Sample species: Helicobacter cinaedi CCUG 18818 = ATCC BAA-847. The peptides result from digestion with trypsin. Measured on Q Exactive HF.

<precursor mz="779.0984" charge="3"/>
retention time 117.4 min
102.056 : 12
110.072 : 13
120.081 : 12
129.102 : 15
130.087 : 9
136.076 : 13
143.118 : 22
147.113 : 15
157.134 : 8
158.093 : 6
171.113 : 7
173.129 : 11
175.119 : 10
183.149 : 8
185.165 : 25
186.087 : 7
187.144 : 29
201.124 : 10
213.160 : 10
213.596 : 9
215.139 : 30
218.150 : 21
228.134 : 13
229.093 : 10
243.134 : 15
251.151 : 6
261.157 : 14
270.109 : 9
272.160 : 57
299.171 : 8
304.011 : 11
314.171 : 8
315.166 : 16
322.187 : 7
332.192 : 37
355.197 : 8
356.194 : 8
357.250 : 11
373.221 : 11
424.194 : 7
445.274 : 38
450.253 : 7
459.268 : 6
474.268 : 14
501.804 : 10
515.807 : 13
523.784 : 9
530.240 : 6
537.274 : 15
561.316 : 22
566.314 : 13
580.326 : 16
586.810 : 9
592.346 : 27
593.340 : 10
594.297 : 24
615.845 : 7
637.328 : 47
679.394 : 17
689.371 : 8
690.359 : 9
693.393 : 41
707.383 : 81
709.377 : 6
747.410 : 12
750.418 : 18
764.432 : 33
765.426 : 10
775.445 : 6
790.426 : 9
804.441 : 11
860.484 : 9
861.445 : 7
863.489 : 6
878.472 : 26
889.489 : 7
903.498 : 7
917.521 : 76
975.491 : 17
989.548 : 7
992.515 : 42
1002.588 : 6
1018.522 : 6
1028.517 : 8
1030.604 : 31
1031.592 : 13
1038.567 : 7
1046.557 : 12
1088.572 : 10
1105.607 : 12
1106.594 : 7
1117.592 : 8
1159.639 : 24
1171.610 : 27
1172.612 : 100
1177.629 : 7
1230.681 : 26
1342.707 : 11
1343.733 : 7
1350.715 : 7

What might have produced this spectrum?
GLSQAHLPLIEALNNATFLNAK (99%)

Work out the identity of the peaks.
- 102.056: immonium E
- 110.072: immonium H
- 120.081: immonium F
- 129.102: y1-H2O
- 130.087: y1-NH3
- 143.118: a2
- 147.113: y1
- 158.093: int(NA-CO)
- 171.113: b2
- 186.087: int(NA)
- 201.124: y2-NH3
- 215.139: int(IE-CO)
- 218.150: y2
- 228.134: int(LN)
- 229.093: int(NN)
- 243.134: int(IE)
- 251.151: int(HL)
- 261.157: int(FL)
- 299.171: int(ALN)
- 314.171: int(IEA)
- 315.166: y3-NH3
- 322.187: int(AHL)
- 332.192: y3
- 424.194: int(SQAH)
- 445.274: y4
- 450.253: b9-H2O^2+
- 459.268: b9^2+
- 515.807: b10^2+
- 580.326: b11^2+
- 592.346: y5
- 594.297: b6
- 615.845: b12^2+
- 689.371: b7-H2O
- 690.359: b7-NH3
- 693.393: y6
- 707.383: b7
- 747.410: y7-NH3
- 764.432: y7
- 804.441: b8
- 861.445: y8-NH3
- 878.472: y8
- 917.521: b9
- 975.491: y9-NH3
- 992.515: y9
- 1030.604: b10
- 1088.572: y10-NH3
- 1105.607: y10
- 1159.639: b11
- 1230.681: b12

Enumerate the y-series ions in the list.
y1, y2, y3, y4, y5, y6, y7, y8, y9 and y10.

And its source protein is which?
Phosphate acetyltransferase (pta, A0AAI8MPI6), residues 58 to 79.